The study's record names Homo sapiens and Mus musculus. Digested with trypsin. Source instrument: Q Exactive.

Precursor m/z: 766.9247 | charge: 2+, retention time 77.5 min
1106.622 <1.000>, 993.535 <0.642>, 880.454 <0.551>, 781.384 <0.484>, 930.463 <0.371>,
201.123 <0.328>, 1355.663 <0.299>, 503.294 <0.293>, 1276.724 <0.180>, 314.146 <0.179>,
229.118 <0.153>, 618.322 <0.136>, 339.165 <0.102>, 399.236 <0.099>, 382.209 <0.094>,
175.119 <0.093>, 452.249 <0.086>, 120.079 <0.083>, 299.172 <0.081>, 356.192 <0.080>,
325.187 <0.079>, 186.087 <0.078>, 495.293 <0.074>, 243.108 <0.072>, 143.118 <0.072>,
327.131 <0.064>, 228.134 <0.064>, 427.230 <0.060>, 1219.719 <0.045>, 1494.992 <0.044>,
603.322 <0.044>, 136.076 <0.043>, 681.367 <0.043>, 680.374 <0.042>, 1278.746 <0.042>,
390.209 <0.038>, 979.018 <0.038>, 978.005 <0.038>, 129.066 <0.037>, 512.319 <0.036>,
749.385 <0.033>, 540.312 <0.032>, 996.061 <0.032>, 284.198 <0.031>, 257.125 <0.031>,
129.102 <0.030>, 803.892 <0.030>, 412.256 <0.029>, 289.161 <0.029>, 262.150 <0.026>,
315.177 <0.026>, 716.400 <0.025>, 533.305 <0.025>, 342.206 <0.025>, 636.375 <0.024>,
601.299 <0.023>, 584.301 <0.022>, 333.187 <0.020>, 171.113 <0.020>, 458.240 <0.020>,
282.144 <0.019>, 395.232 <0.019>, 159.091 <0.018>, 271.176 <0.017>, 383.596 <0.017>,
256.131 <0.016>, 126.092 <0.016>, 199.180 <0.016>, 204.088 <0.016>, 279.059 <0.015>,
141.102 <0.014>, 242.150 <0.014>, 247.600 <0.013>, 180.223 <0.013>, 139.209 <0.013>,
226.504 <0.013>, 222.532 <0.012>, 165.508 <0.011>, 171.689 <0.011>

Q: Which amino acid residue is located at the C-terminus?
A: Arginine [R].

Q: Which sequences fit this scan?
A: GAQGILLVYDITNR, 99%

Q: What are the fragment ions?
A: 175.119 is y1, 289.161 is y2, 390.209 is y3, 503.294 is y4, 618.322 is y5, 781.384 is y6, 880.454 is y7, 993.535 is y8, 1106.622 is y9, 1276.724 is y11, 129.066 is b2, 257.125 is b3, 314.146 is b4, 427.230 is b5, 540.312 is b6, 601.299 is y5-NH3, 636.375 is b7-NH3, 399.236 is a5, 512.319 is a6, 143.118 is GI-CO internal, 171.113 is GI internal, 186.087 is QG internal, 201.123 is DI-CO internal, 229.118 is DI internal, 284.198 is GIL internal, 299.172 is QGI internal, 412.256 is QGIL internal, 136.076 is immonium Y

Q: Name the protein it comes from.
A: Ras-related protein Rab-40C (RAB40C, Q96S21, Homo sapiens), residues 86 to 99; number of other genes with the same peptide: 1.

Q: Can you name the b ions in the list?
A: b2, b3, b4, b5 and b6.

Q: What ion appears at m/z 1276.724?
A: m/z 1276.724, ion y11, the last 11 residues (GILLVYDITNR), charge 1+.